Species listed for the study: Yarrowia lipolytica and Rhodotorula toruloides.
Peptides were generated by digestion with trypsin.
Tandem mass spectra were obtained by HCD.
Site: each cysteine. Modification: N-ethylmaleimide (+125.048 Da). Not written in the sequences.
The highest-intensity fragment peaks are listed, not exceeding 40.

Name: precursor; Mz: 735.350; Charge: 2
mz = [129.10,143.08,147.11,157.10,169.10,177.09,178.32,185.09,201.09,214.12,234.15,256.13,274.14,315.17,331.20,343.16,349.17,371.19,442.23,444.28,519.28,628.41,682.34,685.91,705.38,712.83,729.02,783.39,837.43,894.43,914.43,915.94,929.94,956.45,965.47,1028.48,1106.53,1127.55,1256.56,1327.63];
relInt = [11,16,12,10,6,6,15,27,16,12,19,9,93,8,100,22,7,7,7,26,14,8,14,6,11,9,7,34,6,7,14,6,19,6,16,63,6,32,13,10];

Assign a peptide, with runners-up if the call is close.
AAAEVNMTYGLDSK
Confidence in the match: 99%
Not ruled out: nothing close

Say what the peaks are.
1028.48 [y9], 783.39 [y7], 1127.55 [y10], 343.16 [b4], 234.15 [y2], 143.08 [b2], 914.43 [y8], 682.34 [y6], 519.28 [y5], 214.12 [b3], 147.11 [y1], 129.10 [y1-H2O], 1327.63 [y12], 315.17 [a4], 371.19 [AAEV internal], 442.23 [b5], 349.17 [y3]

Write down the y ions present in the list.
y1, y2, y3, y5, y6, y7, y8, y9, y10 and y12.

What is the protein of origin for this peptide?
fumarate hydratase (FGENESH: predicted gene_5.217, A0A0K3CHZ0, Rhodotorula toruloides), residues 66 to 79.